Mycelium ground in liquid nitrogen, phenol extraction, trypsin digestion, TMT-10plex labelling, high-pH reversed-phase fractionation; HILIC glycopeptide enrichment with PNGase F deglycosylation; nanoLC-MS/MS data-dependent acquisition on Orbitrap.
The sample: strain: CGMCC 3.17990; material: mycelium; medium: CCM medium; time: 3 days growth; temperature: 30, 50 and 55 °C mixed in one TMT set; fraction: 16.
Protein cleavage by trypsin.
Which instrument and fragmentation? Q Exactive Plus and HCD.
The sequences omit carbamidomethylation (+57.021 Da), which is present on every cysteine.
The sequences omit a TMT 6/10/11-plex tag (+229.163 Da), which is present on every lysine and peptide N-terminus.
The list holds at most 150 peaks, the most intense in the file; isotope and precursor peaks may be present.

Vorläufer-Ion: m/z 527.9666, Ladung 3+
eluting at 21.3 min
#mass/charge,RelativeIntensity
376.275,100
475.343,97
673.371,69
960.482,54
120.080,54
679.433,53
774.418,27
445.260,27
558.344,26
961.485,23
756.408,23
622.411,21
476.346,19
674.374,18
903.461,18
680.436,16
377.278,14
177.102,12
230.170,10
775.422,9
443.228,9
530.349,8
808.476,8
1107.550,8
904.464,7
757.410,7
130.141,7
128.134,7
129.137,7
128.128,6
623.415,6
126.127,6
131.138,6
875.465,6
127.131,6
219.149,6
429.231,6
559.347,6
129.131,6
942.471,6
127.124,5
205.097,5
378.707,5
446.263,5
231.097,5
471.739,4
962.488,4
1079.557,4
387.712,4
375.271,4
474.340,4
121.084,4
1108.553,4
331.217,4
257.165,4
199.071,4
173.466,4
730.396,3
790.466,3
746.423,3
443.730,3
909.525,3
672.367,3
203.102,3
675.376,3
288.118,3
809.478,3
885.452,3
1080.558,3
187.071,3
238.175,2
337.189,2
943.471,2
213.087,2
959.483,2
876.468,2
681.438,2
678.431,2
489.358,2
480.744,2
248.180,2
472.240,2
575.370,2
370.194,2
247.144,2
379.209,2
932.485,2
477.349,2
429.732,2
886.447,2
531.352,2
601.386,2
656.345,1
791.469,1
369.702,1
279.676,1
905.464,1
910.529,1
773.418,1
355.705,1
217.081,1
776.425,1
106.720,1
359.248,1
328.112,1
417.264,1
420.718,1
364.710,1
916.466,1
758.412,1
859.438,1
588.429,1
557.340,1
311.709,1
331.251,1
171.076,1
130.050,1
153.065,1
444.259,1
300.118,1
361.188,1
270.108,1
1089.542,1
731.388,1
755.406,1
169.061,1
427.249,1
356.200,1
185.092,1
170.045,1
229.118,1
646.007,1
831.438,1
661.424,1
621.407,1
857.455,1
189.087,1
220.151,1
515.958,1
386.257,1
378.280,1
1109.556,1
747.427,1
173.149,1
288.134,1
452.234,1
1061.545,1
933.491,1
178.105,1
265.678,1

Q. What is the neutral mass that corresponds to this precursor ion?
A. Neutral mass = 3 × (m/z − 1.00728) = 1580.878 Da.

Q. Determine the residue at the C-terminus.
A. Lysine (K)

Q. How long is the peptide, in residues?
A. It contains 10 residues.

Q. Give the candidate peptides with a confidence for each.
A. TNLDTEGFVK
Confidence: 99%

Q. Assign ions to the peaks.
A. {"120.080": "imm F", "121.084": "imm F+i", "126.127": "tag reporter", "127.124": "tag reporter", "127.131": "tag reporter", "128.128": "tag reporter", "128.134": "tag reporter", "129.131": "tag reporter", "129.137": "tag reporter", "130.141": "tag reporter", "131.138": "tag reporter", "169.061": "EG-18 internal", "177.102": "GF-28 internal", "178.105": "GF-28 internal+i", "187.071": "EG internal", "189.087": "DT-28 internal", "199.071": "DT-18 internal", "203.102": "TE-28 internal", "205.097": "GF internal", "213.087": "TE-18 internal", "217.081": "DT internal", "219.149": "FV-28 internal", "220.151": "FV-28 internal+i", "229.118": "LD internal", "230.170": "intact tag", "231.097": "TE internal", "238.175": "y2^2", "247.144": "FV internal", "270.108": "TEG-18 internal", "288.118": "TEG internal", "311.709": "y3^2", "331.217": "b1", "359.248": "y1-17", "376.275": "y1", "377.278": "y1+i", "378.280": "y1+2i", "417.264": "a2", "427.249": "b2-18", "445.260": "b2", "446.263": "b2+i", "475.343": "y2", "476.346": "y2+i", "477.349": "y2+2i", "530.349": "a3", "531.352": "a3+i", "558.344": "b3", "559.347": "b3+i", "622.411": "y3", "623.415": "y3+i", "656.345": "b4-17", "661.424": "y4-18", "673.371": "b4", "674.374": "b4+i", "675.376": "b4+2i", "679.433": "y4", "680.436": "y4+i", "681.438": "y4+2i", "746.423": "a5", "747.427": "a5+i", "756.408": "b5-18", "757.410": "b5-18+i", "758.412": "b5-18+2i", "774.418": "b5", "775.422": "b5+i", "776.425": "b5+2i", "790.466": "y5-18", "791.469": "y5-18+i", "808.476": "y5", "809.478": "y5+i", "875.465": "a6", "876.468": "a6+i", "885.452": "b6-18", "903.461": "b6", "904.464": "b6+i", "905.464": "b6+2i", "909.525": "y6", "910.529": "y6+i", "932.485": "a7", "933.491": "a7+i", "942.471": "b7-18", "943.471": "b7-18+i", "960.482": "b7", "961.485": "b7+i", "962.488": "b7+2i", "1079.557": "a8", "1080.558": "a8+i", "1089.542": "b8-18", "1107.550": "b8", "1108.553": "b8+i", "1109.556": "b8+2i"}